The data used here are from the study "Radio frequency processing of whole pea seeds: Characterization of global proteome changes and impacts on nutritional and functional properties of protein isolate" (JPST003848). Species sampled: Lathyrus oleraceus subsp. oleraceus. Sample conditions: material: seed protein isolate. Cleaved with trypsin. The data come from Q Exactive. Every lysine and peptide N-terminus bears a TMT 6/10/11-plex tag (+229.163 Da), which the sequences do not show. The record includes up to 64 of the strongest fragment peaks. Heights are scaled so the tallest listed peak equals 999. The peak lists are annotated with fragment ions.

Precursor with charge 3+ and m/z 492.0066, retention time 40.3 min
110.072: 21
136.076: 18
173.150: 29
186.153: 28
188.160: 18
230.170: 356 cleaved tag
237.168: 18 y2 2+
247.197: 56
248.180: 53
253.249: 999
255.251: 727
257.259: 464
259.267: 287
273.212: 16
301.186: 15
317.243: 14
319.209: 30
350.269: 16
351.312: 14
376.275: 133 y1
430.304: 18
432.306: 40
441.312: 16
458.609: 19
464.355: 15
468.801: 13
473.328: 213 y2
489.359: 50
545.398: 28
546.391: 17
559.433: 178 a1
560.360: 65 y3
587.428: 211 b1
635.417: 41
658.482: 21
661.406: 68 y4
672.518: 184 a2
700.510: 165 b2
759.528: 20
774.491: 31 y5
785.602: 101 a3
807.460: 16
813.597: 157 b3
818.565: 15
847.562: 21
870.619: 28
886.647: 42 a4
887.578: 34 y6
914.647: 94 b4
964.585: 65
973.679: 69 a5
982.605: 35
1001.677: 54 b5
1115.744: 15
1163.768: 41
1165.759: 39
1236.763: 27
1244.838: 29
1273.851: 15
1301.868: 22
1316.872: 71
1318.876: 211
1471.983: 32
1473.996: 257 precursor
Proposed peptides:
1) KLLTSPK | 0.99
Elemental formula: C60[13C]12H127N12[15N]3O16
Precursor mass error: +5.5 ppm
Explained intensity: 39%
Cleavages seen: 6 of 6
Measured neutral mass: 1472.998 Da
Order taken from the database: none